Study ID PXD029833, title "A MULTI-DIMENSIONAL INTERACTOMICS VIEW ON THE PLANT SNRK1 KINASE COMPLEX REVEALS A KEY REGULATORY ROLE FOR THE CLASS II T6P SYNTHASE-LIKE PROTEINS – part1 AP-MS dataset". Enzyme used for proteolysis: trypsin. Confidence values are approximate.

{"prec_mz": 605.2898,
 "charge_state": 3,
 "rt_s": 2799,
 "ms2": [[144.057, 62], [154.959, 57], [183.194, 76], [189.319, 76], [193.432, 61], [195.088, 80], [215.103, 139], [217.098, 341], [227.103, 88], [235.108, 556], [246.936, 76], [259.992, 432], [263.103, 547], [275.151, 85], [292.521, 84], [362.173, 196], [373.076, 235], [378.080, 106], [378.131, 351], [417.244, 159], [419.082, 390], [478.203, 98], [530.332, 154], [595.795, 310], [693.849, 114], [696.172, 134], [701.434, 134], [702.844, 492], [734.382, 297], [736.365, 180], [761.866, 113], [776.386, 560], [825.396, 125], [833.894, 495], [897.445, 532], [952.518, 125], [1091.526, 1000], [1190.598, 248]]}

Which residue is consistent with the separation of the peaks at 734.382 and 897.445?
Taking the difference yields 163.063, in agreement with tyrosine (Y), residue mass 163.063.

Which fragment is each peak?
734.382 y6 | 897.445 y7 | 1091.526 y9 | 1190.598 y10 | 595.795 y10++ | 702.844 y12++ | 776.386 y13++ | 833.894 y14++ | 263.103 b2 | 693.849 y12-H2O++ | 825.396 y14-NH3++ | 235.108 a2 | 195.088 GH internal | 215.103 DV internal | 227.103 PE internal | 362.173 FDV internal | 378.131 DFD internal

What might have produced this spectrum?
* FDFDVVGHYSRPEVF (99%)